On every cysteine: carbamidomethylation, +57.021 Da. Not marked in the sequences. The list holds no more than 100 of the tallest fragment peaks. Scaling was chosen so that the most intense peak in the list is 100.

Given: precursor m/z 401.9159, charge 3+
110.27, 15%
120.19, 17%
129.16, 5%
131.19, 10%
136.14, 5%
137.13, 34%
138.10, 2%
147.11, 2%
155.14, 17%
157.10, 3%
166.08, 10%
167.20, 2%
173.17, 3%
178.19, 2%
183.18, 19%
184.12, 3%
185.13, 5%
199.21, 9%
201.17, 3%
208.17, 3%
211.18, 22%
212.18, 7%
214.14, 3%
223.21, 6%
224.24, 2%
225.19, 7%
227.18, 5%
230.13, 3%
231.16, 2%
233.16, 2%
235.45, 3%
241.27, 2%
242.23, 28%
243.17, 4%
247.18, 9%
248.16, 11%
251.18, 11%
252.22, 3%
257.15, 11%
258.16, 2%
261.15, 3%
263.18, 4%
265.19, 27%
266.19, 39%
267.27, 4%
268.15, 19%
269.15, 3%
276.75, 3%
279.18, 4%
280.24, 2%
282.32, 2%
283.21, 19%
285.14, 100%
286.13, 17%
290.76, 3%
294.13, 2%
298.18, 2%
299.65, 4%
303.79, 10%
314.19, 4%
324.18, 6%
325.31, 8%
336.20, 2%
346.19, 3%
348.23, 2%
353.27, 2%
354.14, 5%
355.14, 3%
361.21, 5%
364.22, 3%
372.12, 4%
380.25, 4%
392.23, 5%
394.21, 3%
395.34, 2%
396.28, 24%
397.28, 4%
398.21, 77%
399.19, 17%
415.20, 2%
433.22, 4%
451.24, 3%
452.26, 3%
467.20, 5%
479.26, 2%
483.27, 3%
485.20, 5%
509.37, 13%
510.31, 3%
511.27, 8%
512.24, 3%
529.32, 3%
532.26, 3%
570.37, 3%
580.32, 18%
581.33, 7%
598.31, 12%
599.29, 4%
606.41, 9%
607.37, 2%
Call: FHLISPLIQK(+8.01)
Posterior probability: 99%
Other possibilities: -
Modified residues: a heavy SILAC label on K10
Chemical formula: C52[13C]6H94N12[15N]2O13
Precursor error: -0.7 ppm
Matched intensity: 52%
Organism: Homo sapiens
Stretches of unproven order: F1-H2
Ions assigned: 285.14 = b2, 398.21 = b3, 266.19 = y2-NH3, 137.13 = y1-H2O, 265.19 = y2-H2O, 396.28 = y3, 283.21 = y2, 580.32 = b5-H2O, 155.14 = y1, 399.19 = b3 13C, 509.37 = y4, 598.31 = b5, 257.15 = a2, 303.79 = y5++, 606.41 = y5, 511.27 = b4, 581.33 = b5-H2O 13C, 397.28 = y3 13C, 599.29 = b5 13C, 510.31 = y4 13C, 512.24 = b4 13C, 607.37 = y5 13C

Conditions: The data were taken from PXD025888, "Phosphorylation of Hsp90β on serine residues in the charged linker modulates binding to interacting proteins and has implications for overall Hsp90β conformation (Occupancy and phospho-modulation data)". This sample is of Homo sapiens origin. The experiment used Orbitrap Fusion as its mass spectrometer. Fragments were measured at unit resolution, so match them within 0.5 m/z.